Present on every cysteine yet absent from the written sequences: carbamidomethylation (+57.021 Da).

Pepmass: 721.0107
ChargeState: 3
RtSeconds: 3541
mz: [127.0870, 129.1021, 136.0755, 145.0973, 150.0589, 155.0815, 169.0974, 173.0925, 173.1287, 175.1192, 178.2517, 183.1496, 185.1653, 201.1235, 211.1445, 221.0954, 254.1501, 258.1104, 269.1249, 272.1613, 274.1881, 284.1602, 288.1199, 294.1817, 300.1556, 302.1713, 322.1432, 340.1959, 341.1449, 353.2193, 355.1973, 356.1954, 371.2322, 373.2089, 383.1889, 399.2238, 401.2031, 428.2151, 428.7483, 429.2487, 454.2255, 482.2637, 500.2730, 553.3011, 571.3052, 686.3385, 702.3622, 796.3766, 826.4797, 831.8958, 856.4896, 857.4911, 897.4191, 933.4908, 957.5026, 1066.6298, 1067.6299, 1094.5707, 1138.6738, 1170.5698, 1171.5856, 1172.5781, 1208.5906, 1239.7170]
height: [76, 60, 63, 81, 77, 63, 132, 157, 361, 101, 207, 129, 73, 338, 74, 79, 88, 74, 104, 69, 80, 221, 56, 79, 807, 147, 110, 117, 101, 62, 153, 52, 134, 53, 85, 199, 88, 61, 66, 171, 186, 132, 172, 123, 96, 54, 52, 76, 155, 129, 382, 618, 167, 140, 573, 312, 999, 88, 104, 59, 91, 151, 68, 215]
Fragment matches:
175.1192 → y1
957.5026 → y9
1094.5707 → y10
1208.5906 → y11
686.3385 → y12++
796.3766 → y14++
831.8958 → y15++
897.4191 → y16++
155.0815 → b2
269.1249 → b3
127.0870 → a2
136.0755 → immonium Y
Proposed peptide: GPNVMAGYYNHPEETAAALR
Confidence in the match: very high
Modifications: none; Formula: C94H141N27O30S; Bonds covered: 10 of 19; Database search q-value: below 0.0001; Neutral mass: 2160.010 Da; Residues whose order the peaks leave open: G1-P2, G7-Y8, P12-L19
Probably co-isolated: TVTAPLPGTVVEVR, charge 2, m/z 719.92; its peaks: b2 201.1235, y2 274.1881, b3 302.1713, b4 373.2089, y8 856.4896, y10 1066.6298

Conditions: Species sampled: Moorella thermoacetica ATCC 39073. The protein sample was treated with trypsin for digestion. The measurements used Orbitrap Fusion Lumos as the mass spectrometer and HCD for fragmentation.